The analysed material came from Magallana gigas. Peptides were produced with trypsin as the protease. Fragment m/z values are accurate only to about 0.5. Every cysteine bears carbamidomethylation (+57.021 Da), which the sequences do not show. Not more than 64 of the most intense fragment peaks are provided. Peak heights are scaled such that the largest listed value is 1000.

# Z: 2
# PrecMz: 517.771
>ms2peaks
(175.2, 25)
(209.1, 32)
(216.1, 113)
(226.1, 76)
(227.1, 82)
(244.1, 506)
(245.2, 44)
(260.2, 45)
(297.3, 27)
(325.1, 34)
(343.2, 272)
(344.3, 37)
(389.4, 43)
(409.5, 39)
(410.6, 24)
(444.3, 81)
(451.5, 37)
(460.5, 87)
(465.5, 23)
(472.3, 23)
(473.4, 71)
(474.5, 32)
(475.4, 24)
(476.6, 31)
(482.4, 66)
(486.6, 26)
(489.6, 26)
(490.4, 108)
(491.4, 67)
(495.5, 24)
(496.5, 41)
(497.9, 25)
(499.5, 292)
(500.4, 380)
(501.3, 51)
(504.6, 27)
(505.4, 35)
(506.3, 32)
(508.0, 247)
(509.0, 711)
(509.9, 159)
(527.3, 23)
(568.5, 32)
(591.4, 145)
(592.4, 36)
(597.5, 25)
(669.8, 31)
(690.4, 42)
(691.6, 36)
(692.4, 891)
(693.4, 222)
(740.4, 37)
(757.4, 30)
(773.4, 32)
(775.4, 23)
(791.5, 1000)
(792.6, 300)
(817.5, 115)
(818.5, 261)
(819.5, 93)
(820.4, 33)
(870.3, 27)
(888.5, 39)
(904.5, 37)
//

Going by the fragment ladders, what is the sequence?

The 2+ precursor at m/z 517.771 corresponds to a neutral mass of 1033.527 Da.

Beginning at water plus a proton (19.018), read the y ions from the C-terminus:
y2 260.2: +241.2 = possibly K/Q + L/I (order not shown)
y3 389.4: +129.2 = E
y4 490.4: +101.0 = T
y5 591.4: +101.0 = T
y6 692.4: +101.0 = T
y7 791.5: +99.1 = V
How far from the last y ion to MH+? 243.0 = possibly D + K/Q, or E + N, or G + W, or R + S (order not shown)

For the b series, read from the N-terminus and start from a proton (1.007):
b2 244.1: +243.1 = possibly D + K/Q, or E + N, or G + W, or R + S (order not shown)
b3 343.2: +99.1 = V
b4 444.3: +101.1 = T
b? 775.4: +331.1 = a gap, left open
b? 888.5: +113.1 = L/I
Whole peptide (MH+, less water) minus the last b ion: 128.0 = K/Q

Together the steps give <243.1>VTTTEL(K/Q), with each open stretch written as its mass. L is written for L/I.

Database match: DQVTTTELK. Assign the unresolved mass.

The gap of 243.1 is DQ, calculated 243.086.
The whole peptide comes to 1033.529 Da, against 1033.527 measured.

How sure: 99%
Peak labels: 216.1 [a2]; 226.1 [b2-H2O]; 227.1 [b2-NH3]; 244.1 [b2]; 260.2 [y2]; 325.1 [b3-H2O]; 343.2 [b3]; 389.4 [y3]; 444.3 [b4]; 460.5 [y8^2]; 472.3 [y4-H2O]; 490.4 [y4]; 509.0 [p-H2O^2]; 527.3 [b5-H2O]; 591.4 [y5]; 592.4 [y5+i]; 692.4 [y6]; 693.4 [y6+i]; 757.4 [b7-H2O]; 773.4 [y7-H2O]; 775.4 [b7]; 791.5 [y7]; 792.6 [y7+i]; 888.5 [b8]